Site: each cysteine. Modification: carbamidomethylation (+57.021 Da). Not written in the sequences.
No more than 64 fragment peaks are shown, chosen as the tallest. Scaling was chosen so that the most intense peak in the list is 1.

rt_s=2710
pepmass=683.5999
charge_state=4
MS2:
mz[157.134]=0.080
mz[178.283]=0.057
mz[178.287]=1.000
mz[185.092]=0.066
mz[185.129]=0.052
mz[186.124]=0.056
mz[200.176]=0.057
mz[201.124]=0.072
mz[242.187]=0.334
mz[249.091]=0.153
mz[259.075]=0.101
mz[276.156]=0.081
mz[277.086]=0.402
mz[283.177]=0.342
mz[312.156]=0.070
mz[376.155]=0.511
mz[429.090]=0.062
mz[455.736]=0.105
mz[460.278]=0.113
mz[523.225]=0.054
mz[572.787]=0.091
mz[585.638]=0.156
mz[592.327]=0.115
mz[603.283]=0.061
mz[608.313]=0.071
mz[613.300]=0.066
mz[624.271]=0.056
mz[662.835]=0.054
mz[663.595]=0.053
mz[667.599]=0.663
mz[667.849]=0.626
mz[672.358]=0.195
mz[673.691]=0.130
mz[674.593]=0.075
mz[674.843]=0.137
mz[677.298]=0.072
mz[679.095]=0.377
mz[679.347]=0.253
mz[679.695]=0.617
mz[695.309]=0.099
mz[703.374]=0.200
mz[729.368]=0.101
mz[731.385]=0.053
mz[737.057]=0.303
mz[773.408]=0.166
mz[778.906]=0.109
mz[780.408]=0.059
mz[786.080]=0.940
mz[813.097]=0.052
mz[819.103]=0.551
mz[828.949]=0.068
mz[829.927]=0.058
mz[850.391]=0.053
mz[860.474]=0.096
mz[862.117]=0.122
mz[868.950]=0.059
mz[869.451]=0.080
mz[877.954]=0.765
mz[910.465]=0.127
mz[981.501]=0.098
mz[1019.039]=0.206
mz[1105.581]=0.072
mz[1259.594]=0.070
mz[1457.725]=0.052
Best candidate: M[+15.9949]EVFTAPGKPTVVVDYAHTPDALEK (prob. 0.99)
Modifications: oxidation on M1; Elemental formula: C123H191N29O39S; Monoisotopic mass: 2730.3575 Da; Explained intensity: 77%; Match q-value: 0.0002; Stretches of unproven order: P7-K9, P10-T11, P20-D21, A22-L23, E24-K25
Peak assignments:
157.134  int AL-CO
185.129  int AL
186.124  int GK
201.124  int TV
249.091  a2
259.075  b2-H2O
276.156  y2
277.086  b2
283.177  int PGK
312.156  b3-CH4SO
376.155  b3
455.736  y8^2
460.278  y4
523.225  b4
572.787  y10^2
585.638  y16^3
624.271  b5
667.599  prec-CH4SO^4
667.849  prec-CH4SO^4 M+1
672.358  y6
677.298  b6-H2O
679.095  prec-H2O^4
679.347  prec-NH3^4
679.695  y19^3
695.309  b6
703.374  y20^3
729.368  y13^2
737.057  y21^3
773.408  y7
778.906  y14^2
786.080  y22^3
819.103  y23^3
862.117  y24^3
868.950  y16-H2O^2
869.451  y16-H2O^2 M+1
877.954  y16^2
910.465  y8
981.501  y9
1019.039  y19^2
1259.594  y11
1457.725  y13

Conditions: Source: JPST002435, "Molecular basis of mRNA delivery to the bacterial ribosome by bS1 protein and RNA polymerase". Source organism: Escherichia coli. Experimental condition: fraction: peptide SEC fraction 7. Enzyme: trypsin. Recorded with HCD fragmentation (instrument: Orbitrap Fusion Lumos).